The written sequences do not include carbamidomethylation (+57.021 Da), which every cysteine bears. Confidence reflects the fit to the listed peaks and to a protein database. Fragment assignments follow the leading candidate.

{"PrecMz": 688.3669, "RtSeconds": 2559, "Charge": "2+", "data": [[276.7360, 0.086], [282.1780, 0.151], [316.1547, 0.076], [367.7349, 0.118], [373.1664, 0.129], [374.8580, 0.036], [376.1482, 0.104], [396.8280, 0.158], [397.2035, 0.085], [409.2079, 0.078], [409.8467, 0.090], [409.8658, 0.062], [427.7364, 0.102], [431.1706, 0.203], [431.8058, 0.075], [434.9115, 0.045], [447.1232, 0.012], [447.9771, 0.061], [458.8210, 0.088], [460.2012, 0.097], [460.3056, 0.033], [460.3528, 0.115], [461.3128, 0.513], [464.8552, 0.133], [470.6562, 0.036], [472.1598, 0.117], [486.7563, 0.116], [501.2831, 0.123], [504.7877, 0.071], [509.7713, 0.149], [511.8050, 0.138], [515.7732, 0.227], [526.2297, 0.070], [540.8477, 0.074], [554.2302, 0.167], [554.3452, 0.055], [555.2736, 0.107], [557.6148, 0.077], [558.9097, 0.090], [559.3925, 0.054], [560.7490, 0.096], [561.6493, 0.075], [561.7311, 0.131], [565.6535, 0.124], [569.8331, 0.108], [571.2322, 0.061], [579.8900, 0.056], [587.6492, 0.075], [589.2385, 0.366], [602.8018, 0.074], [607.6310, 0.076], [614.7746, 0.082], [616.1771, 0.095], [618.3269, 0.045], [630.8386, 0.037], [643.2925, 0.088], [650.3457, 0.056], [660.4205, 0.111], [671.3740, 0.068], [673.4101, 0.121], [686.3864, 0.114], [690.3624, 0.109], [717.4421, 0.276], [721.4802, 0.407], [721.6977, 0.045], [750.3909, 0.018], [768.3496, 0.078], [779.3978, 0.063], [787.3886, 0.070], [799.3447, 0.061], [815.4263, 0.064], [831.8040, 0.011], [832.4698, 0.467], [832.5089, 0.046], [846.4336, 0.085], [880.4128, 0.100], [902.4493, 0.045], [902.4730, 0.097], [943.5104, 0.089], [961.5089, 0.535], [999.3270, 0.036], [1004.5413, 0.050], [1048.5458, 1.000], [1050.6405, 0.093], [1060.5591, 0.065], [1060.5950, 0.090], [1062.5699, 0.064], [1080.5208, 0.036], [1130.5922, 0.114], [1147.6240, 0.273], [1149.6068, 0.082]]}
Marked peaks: 373.17 internal DGTV, 397.20 b4-18, 431.17 internal VSED, 460.31 y4, 515.77 y10-18^2, 660.42 y6, 717.44 y7, 799.34 b8-18, 815.43 y8-17, 832.47 y8, 943.51 y9-18, 961.51 y9, 1048.55 y10, 1130.59 y11-17, 1147.62 y11
Proposed sequence: EVVSEDGTVVTIK [99%]
Modified residues: none; Formula: C59H102N14O23; Monoisotopic mass: 1374.7242 Da; Bond coverage: 7 of 12; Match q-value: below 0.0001; Protein's organism: Bos taurus; Residues the ladder does not order: E1-V2, T8-V9, V10-K13

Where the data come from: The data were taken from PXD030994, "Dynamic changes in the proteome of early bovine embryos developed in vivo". The sample comes from Bos taurus. The sample: strain: Holstein (donor dams); material: pooled embryos; setting: developed in vivo; time: 8-12 cell stage. Digestion: trypsin. The instrument was timsTOF Pro.